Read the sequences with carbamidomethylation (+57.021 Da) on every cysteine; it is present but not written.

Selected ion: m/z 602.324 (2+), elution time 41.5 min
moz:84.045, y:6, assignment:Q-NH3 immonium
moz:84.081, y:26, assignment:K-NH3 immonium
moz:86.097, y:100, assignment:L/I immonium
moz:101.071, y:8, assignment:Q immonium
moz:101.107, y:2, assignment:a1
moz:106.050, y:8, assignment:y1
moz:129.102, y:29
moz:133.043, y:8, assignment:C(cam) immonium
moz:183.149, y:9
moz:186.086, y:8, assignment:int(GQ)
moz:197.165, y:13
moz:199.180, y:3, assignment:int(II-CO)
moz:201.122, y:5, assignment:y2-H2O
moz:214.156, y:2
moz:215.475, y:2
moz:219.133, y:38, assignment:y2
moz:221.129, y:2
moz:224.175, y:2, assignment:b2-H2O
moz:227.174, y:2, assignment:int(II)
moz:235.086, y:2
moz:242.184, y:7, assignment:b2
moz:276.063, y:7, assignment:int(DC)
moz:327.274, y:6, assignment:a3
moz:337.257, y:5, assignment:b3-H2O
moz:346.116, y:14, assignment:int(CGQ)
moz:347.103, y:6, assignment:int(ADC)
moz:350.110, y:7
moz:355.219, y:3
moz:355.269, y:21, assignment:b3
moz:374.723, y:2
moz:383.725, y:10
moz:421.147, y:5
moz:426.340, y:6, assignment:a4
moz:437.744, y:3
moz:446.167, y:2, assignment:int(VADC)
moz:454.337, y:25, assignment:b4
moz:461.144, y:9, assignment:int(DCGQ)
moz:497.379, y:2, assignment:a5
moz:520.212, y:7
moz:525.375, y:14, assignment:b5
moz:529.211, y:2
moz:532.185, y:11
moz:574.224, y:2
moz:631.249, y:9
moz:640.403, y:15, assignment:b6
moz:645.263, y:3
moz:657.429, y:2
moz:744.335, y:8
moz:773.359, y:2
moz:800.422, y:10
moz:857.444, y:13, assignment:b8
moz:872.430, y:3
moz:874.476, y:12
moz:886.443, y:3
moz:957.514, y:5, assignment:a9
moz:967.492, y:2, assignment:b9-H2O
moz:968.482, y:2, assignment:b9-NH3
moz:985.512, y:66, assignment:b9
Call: KIIVADCGQLS [99%]
Formula: C51H90N14O17S | Monoisotopic mass: 1202.6329 Da | Matched intensity: 73% | Backbone bonds with an ion: 8 of 10 | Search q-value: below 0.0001 | Protein match: Peptidyl-prolyl cis-trans isomerase (100114083, K7IM71) | Protein positions: 155-165

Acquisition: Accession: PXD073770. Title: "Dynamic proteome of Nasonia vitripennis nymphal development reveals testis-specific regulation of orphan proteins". Sample organism: Nasonia vitripennis. The peptides come from proteins digested with trypsin. Data were collected on Q Exactive HF.